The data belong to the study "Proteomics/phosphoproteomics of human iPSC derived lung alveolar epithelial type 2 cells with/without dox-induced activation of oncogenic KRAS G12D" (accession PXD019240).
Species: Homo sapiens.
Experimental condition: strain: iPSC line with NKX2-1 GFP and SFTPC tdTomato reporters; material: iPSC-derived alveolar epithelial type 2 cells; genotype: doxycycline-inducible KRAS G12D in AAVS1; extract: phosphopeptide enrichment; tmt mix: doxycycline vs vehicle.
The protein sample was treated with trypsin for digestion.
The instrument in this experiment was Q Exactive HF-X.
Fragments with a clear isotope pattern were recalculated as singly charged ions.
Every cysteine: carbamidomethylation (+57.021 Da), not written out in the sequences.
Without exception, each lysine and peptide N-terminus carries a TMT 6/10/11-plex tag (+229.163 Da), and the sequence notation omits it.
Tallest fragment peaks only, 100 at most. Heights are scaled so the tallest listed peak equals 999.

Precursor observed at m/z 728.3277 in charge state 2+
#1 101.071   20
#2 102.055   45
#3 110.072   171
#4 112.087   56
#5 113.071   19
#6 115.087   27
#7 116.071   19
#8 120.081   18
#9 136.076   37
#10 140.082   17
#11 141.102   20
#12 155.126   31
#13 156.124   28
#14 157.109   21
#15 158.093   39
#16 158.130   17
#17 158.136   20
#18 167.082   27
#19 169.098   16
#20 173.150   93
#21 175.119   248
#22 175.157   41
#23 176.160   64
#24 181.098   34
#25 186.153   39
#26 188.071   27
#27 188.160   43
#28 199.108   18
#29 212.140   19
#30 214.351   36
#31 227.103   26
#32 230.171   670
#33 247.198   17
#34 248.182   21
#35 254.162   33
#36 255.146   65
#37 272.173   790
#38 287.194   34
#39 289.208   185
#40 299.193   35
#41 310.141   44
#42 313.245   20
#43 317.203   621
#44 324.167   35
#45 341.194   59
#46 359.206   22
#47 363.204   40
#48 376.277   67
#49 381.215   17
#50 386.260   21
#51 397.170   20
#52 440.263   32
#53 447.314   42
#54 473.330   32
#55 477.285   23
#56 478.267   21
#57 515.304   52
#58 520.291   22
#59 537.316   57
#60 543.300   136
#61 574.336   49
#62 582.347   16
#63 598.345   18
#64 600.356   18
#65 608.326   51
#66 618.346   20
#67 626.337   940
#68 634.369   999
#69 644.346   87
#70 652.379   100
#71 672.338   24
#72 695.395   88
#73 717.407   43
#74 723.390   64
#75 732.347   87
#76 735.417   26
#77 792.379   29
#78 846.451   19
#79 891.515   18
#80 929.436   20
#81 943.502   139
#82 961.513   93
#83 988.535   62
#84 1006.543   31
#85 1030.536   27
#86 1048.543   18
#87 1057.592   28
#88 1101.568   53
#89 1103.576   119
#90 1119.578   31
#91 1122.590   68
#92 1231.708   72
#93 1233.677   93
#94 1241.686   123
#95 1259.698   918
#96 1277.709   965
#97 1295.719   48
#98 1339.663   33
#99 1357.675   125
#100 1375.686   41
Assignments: 102.06 is imm. E, 112.09 is imm. R-NH3, 157.11 is y1-H2O, 158.09 is y1-NH3, 175.12 is y1, 199.11 is internal PE-CO, 227.10 is internal PE, 230.17 is intact tag, 254.16 is y2-H2O, 255.15 is y2-NH3, 272.17 is y2, 289.21 is a1, 317.20 is b1, 341.19 is y3-H3PO4, 386.26 is a2, 440.26 is y4-H3PO4, 515.30 is a3, 537.32 is y5-H3PO4, 543.30 is b3, 626.34 is b4-H3PO4, 634.37 is y6-H3PO4, 723.39 is b5-H3PO4, 732.35 is y6
Matches:
1. SPET[+79.9663]PPVS[+79.9663]PR (prob. 90%)
2. S[+79.9663]PETPPVS[+79.9663]PR (prob. 10%)
Too few site-determining ions to place the modification firmly.
PTMs: phosphorylation on T4 and phosphorylation on S8
Formula: C54[13C]4H97N14[15N]O24P2
Calculated monoisotopic mass: 1454.6411 Da
Mass error: -0.2 ppm
Source protein: Protein turtle homolog A (IGSF9, Q9P2J2)
Location: 969-978
Species: Homo sapiens
Neutral mass: 1454.641 Da